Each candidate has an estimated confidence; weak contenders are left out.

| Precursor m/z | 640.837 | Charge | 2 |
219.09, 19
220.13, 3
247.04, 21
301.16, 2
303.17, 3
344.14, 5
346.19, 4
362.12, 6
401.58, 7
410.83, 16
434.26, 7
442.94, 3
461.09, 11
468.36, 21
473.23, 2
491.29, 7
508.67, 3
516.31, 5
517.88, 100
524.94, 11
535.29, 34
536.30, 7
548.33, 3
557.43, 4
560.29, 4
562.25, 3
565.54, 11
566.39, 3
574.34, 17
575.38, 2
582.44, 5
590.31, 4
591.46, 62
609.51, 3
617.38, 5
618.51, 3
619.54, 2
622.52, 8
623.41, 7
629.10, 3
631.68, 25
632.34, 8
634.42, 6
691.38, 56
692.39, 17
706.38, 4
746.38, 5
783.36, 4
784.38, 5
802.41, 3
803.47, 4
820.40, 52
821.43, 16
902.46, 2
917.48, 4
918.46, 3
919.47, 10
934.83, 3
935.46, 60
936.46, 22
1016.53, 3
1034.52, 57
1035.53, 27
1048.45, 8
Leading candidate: VFVDEGVTMKR - 99%
Mods: none | Molecular formula: C56H93N15O17S | Share of listed intensity explained: 79% | Bond coverage: 9 of 10 | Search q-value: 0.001 | Observed mass: 1279.659 Da
Fragment matches: a(2) = 219.09; b(2) = 247.04; y(2) = 303.17; b(3) = 346.19; y(7)++ = 410.83; y(3) = 434.26; b(4) = 461.09; y(8)++ = 468.36; y(9)++ = 517.88; y(4) = 535.29; y(4) isotope = 536.30; a(5) = 562.25; b(5) = 590.31; y(10)++ = 591.46; y(5)-NH3 = 617.38; precursor-H2O++ = 631.68; y(5) = 634.42; y(6) = 691.38; y(6) isotope = 692.39; b(7) = 746.38; y(7)-H2O = 802.41; y(7)-NH3 = 803.47; y(7) = 820.40; y(7) isotope = 821.43; y(8)-H2O = 917.48; y(8) = 935.46; y(8) isotope = 936.46; y(9)-H2O = 1016.53; y(9) = 1034.52; y(9) isotope = 1035.53

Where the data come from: Digestion of the proteins employed trypsin. Peptides were fragmented with CID and the spectra were recorded on LTQ Orbitrap Velos. Low-resolution MS/MS; allow 0.5 m/z on fragment masses.